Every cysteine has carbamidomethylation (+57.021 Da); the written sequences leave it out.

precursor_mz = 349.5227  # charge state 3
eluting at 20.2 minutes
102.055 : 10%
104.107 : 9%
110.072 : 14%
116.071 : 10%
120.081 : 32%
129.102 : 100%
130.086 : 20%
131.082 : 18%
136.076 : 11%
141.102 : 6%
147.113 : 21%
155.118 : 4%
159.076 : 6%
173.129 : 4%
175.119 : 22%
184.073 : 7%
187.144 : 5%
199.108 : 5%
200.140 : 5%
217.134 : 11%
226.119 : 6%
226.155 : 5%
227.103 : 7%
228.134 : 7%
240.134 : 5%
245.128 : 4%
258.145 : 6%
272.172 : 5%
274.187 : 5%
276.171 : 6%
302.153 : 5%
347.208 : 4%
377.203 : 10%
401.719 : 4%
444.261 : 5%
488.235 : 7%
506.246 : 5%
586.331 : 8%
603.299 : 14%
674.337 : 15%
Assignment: PFKAPETEK (99%)
Mods: none; Calculated mass: 1045.5444 Da; Precursor error: +1.8 ppm; Backbone bonds with an ion: 6 of 8; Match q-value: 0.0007; Observed mass: 1045.546 Da
What each peak is: imm E 102.055 | imm F 120.081 | y1-H2O 129.102 | y1-NH3 130.086 | y1 147.113 | a2 217.134 | b2 245.128 | y2-H2O 258.145 | y5²⁺ 302.153 | internal-FKA 347.208 | y3 377.203 | y7²⁺ 401.719 | b4 444.261 | y4-H2O 488.235 | y4 506.246 | y5 603.299 | y6 674.337

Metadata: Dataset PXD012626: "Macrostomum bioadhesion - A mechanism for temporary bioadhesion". The origin of the sample is Macrostomum lignano. The sample: strain: DV1. Digestion protease: trypsin. MS2 spectra: HCD, acquired on Q Exactive.